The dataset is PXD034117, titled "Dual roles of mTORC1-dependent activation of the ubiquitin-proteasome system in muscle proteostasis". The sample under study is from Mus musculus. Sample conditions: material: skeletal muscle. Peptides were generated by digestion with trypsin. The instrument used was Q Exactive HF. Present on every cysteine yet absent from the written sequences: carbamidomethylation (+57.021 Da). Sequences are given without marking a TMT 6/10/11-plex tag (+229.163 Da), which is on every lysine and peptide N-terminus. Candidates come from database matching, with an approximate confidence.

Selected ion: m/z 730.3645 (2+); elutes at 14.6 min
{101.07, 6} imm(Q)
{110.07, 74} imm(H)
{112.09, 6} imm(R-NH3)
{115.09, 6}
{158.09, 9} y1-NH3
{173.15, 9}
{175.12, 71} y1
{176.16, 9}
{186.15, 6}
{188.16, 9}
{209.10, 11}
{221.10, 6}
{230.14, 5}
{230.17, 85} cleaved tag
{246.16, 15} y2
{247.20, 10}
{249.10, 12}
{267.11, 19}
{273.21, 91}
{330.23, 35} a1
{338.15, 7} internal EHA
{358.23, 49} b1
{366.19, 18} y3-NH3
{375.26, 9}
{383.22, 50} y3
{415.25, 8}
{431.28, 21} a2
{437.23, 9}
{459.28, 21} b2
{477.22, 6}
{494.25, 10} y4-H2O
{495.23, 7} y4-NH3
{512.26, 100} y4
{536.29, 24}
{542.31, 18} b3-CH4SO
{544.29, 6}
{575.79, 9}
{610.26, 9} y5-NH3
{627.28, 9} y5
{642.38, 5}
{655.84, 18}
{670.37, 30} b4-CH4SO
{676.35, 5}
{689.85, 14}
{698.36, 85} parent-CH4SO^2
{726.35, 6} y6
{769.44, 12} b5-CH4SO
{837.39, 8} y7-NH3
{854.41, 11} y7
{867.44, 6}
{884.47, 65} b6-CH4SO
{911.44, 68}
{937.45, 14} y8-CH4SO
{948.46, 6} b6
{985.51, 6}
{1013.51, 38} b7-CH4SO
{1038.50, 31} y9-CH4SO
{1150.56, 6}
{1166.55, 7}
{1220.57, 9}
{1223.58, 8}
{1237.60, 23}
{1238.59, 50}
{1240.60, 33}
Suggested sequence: QTM(+15.99)QVDEHAR
Confidence: near certain
Mods: oxidation on M3; Monoisotopic mass: 1458.7088 Da; Intensity explained: 64%; Backbone bonds with an ion: 9 of 9; Protein: 3-ketoacyl-CoA thiolase, mitochondrial (Acaa2, Q8BWT1); Location: 215-224; Taxon: Mus musculus; Measured neutral mass: 1458.714 Da